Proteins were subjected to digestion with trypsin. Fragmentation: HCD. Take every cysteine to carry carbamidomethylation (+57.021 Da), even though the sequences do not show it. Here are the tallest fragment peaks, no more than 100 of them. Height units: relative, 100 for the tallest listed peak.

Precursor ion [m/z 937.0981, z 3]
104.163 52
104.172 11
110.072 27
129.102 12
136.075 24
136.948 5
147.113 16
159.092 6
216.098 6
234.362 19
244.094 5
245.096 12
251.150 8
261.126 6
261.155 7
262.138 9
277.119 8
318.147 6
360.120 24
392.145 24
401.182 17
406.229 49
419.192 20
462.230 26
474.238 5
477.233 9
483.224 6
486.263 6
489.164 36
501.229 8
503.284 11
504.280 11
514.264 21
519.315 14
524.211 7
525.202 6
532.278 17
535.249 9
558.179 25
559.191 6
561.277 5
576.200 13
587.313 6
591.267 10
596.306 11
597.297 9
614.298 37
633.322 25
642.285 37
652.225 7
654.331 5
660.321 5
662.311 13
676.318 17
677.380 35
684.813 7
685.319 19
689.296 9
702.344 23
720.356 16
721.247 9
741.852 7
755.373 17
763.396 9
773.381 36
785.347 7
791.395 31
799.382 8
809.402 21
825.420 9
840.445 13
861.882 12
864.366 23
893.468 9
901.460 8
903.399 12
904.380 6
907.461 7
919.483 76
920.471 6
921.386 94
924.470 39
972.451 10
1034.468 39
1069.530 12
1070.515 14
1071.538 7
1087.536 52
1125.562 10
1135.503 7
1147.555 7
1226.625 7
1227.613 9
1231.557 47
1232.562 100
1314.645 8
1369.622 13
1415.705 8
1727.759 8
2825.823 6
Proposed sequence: LPSTSQPNVYPM[Oxidation]DESLIGSDAESNNK
Conf.: confident
Other possibilities: none found
Formula: C117H185N31O47S | Monoisotopic mass: 2808.2760 Da | Error: -1.2 ppm | Share of listed intensity explained: 31% | Bonds covered: 13 of 25 | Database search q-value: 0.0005
Annotated peaks:
* 147.113 = y1
* 261.155 = y2
* 462.230 = y4
* 591.267 = y5
* 662.311 = y6
* 864.366 = y8
* 921.386 = y9
* 1034.468 = y10
* 1147.555 = y11
* 861.882 = y16^2
* 486.263 = b5
* 825.420 = b8
* 924.470 = b9
* 1087.536 = b10
* 129.102 = y1-H2O
* 904.380 = y9-NH3
* 596.306 = b6-H2O
* 597.297 = b6-NH3
* 907.461 = b9-NH3
* 1069.530 = b10-H2O
* 1070.515 = b10-NH3
* 360.120 = internal PM[Oxidation]D
* 489.164 = internal PM[Oxidation]DE
* 501.229 = internal PSTSQ
* 576.200 = internal PM[Oxidation]DES
* 136.075 = imm. Y